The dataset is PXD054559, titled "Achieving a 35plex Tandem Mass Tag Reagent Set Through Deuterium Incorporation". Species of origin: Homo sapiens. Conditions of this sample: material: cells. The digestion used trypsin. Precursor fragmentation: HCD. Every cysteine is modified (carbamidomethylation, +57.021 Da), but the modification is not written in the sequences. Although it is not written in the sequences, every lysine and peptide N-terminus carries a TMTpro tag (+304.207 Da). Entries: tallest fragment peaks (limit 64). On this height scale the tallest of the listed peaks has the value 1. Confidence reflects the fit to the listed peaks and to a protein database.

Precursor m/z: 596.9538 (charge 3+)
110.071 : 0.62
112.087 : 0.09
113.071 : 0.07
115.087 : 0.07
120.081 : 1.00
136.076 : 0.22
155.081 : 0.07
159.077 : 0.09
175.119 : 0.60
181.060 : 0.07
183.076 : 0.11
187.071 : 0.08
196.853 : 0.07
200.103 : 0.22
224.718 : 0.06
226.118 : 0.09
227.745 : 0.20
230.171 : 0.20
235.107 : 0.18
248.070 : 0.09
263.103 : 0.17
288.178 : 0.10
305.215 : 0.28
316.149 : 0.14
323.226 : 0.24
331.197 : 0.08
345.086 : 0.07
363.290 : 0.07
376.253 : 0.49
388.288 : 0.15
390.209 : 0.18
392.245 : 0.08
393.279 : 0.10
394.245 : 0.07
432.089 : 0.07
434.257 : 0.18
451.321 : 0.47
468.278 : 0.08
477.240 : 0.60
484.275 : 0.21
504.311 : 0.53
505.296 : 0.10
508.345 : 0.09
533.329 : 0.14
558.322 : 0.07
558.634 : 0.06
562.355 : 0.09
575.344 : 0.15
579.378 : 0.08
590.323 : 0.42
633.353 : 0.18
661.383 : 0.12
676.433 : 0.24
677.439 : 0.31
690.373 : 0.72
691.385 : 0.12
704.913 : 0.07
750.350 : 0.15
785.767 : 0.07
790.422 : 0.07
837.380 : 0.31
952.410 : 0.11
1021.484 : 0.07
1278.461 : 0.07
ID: AQADFDSCISSQR [firm, 99%]
Calculated mass: 1787.8433 Da
Precursor error: -2.1 ppm
Intensity explained: 53%
Bond coverage: 11 of 12
Taxon: Homo sapiens
Measured neutral mass: 1787.840 Da
Order not shown by the fragments: S11-Q12
Fragment annotation: 120.081 is Imm-F, 690.373 is b4, 175.119 is y1, 477.240 is y4, 504.311 is b2, 376.253 is b1, 590.323 is y5, 837.380 is y7, 305.215 is tag ion, 200.103 is int QA, 390.209 is y3, 235.107 is int DF-CO, 263.103 is int DF, 575.344 is b3, 750.350 is y6, 952.410 is y8, 159.077 is int AD-CO, 248.070 is int SC, 112.087 is Imm-R-NH3, 187.071 is int AD, 1021.484 is b7-H2O, 558.322 is b3-NH3